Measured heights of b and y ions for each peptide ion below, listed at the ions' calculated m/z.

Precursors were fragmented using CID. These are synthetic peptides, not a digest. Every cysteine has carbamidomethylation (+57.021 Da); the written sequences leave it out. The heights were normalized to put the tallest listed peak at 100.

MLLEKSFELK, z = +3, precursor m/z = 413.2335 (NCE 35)
245.132	10	b2
260.197	5	y2
440.742	3	y7(2+)
489.752	2	b8(2+)
497.284	100	y8(2+)
553.826	52	y9(2+)
615.353	5	b5
623.340	1	y5

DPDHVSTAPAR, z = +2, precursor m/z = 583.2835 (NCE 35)
343.209	5	y3
414.246	3	y4
419.730	23	y8(2+)
460.709	1	b9(2+)
465.173	4	b4
477.244	9	y9(2+)
515.294	5	y5
525.770	100	y10(2+)
564.241	12	b5
602.326	27	y6
651.273	2	b6
701.394	11	y7
823.358	3	b8
838.453	3	y8

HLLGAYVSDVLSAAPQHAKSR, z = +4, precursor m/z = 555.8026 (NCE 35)
328.182	2	b6(2+)
363.704	1	y6(2+)
364.234	1	b3
377.716	13	b7(2+)
389.219	5	y11(3+)
412.230	15	y7(2+)
421.256	6	b4
422.242	3	y12(3+)
447.749	18	y8(2+)
460.585	3	y13(3+)
461.283	2	y4
478.745	11	b9(2+)
483.267	30	y9(2+)
489.595	6	y14(3+)
492.293	7	b5
522.618	6	y15(3+)
526.783	100	y10(2+)
528.280	38	b10(2+)
583.325	88	y11(2+)
584.822	25	b11(2+)
587.309	1	b17(3+)
598.342	4	y5
610.988	7	b18(3+)
619.659	6	y18(3+)
628.338	15	b12(2+)
632.860	17	y12(2+)
653.686	4	b19(3+)
655.356	31	b6
657.353	6	y19(3+)
663.856	6	b13(2+)
682.697	3	b20(3+)
690.373	13	y13(2+)
695.048	2	y20(3+)
699.375	5	b14(2+)
726.401	6	y6
733.889	26	y14(2+)
747.901	2	b15(2+)
754.425	10	b7
783.423	4	y15(2+)
823.453	1	y7
841.457	3	b8
956.484	19	b9
1055.552	8	b10

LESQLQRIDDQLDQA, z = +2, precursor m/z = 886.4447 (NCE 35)
333.140	8	y3
428.238	2	b7(2+)
446.225	8	y4
458.225	3	b4
542.293	1	b9(2+)
571.309	4	b5
574.283	9	y5
599.807	4	b10(2+)
601.294	2	y10(2+)
663.836	17	b11(2+)
689.310	10	y6
699.367	7	b6
720.378	24	b12(2+)
721.865	9	y12(2+)
765.381	16	y13(2+)
777.892	35	b13(2+)
804.337	14	y7
841.921	100	b14(2+)
855.468	23	b7
917.421	9	y8
968.552	54	b8
1073.522	19	y9
1083.579	48	b9
1198.606	38	b10
1201.581	10	y10
1314.665	7	y11
1326.665	44	b11
1439.749	50	b12
1442.723	1	y12
1529.755	2	y13
1554.776	31	b13